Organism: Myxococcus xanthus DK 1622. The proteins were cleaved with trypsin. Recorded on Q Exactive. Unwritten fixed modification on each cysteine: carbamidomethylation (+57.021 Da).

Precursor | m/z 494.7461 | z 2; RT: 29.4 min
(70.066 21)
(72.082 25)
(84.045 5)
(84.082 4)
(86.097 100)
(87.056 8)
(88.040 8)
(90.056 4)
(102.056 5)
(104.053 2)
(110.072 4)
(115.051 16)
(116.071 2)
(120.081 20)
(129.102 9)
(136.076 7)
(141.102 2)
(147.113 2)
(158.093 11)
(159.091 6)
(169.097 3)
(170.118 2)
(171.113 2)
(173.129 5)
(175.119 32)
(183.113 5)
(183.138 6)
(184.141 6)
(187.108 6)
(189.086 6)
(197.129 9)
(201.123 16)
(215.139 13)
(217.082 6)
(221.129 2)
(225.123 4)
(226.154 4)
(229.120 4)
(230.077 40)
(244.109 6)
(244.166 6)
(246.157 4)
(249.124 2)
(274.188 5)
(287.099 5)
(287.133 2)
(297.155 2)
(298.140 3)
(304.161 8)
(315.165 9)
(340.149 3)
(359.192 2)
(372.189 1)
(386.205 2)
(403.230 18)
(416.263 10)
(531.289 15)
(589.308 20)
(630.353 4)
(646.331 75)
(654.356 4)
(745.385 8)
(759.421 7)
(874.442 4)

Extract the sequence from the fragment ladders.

Precursor m/z 494.7461 at 2+ works out to 987.478 Da neutral mass.

The y series goes from the C-terminus, and its starting value is water plus a proton (19.018):
y1 175.119: +156.101 = R
y2 304.161: +129.042 = E
y3 403.230: +99.069 = V
y4 589.308: +186.078 = W
y5 646.331: +57.023 = G
y6 759.421: +113.090 = L/I
y7 874.442: +115.021 = D
What remains between the final y ion and the whole peptide (MH+)? 114.04 = possibly N, or G + G

Starting from a proton (1.007), the b series reads from the N-terminus:
b 115.051: +114.044 = possibly N, or G + G
b 230.077: +115.026 = D

What the steps support is {114.044}DLGWVER; they leave the rest open. Read L as L or I.

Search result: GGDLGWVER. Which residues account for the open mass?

GG weighs 114.043, for the gap of 114.044.
The peptide's calculated mass is 987.477 Da.

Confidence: 0.99
Interpreted peaks: [(175.119, "y(1) +R"), (304.161, "y(2) +E"), (403.230, "y(3) +V"), (589.308, "y(4) +W"), (646.331, "y(5) +G"), (759.421, "y(6) +L"), (874.442, "y(7) +D"), (115.051, "b(2) +GG"), (230.077, "b(3) +D"), (158.093, "y(1)-NH3"), (287.133, "y(2)-NH3"), (386.205, "y(3)-NH3"), (87.056, "a(2)"), (171.113, "int LG"), (201.123, "int DL-CO"), (229.120, "int DL"), (244.109, "int GW"), (72.082, "imm V"), (84.045, "imm E-H2O"), (86.097, "imm L/I"), (88.040, "imm D"), (102.056, "imm E"), (159.091, "imm W")]